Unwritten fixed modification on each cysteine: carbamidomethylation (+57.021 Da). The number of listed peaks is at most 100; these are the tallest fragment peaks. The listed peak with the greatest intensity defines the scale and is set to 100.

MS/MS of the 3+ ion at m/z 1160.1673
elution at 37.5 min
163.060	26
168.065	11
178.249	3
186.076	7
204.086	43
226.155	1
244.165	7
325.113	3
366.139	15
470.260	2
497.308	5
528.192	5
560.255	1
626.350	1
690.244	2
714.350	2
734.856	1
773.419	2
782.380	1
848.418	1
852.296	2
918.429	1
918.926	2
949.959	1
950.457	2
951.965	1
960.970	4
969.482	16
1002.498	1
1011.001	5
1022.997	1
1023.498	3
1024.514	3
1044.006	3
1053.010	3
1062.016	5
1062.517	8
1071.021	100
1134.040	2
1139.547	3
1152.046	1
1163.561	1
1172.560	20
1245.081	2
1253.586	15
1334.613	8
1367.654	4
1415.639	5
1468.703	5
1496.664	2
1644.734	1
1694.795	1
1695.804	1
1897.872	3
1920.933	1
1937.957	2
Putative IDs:
* LEN[Glycan:HexNAc2Hex7]LTLDDNHFEGPVPK | good, 90%
Mods: an N-glycan of composition HexNAc2Hex7 on N3
Intensity explained: 76%
Bonds covered: 9 of 16
Order not fixed by the main ion series: L1-E2, N3-L4, L6-D7, N9-H10, G13-V15, P16-K17
Identified fragments: 168.065 [oxonium HexNAc-2H2O]; 186.076 [oxonium HexNAc-H2O]; 204.086 [oxonium HexNAc]; 226.155 [y2-H2O]; 244.165 [y2]; 366.139 [oxonium HexHexNAc]; 470.260 [b4]; 497.308 [y5]; 528.192 [oxonium Hex2HexNAc]; 626.350 [y6]; 714.350 [Y1+++]; 734.856 [y13++]; 773.419 [y7]; 848.418 [y15++]; 969.482 [Y0++]; 1024.514 [y9]; 1071.021 [Y1++]; 1139.547 [y10]; 1172.560 [Y2++]; 1253.586 [Y3++]; 1334.613 [Y4++]; 1367.654 [y12]; 1415.639 [Y5++]; 1468.703 [y13]; 1694.795 [b15]; 1695.804 [b15 isotope]; 1937.957 [Y0]

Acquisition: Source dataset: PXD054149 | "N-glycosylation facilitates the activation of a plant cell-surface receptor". The sample is from Arabidopsis thaliana. Sample details: material: seedlings, MIK2-HA gel band; genotype: 35S::MIK2-HA overexpression; time: 2 weeks; medium: 1/2 MS plates; extract: anti-HA immunoprecipitation, in-gel trypsin digest. Peptides were generated by digestion with trypsin. The instrument in this experiment was Orbitrap Fusion Lumos; ions were fragmented by HCD.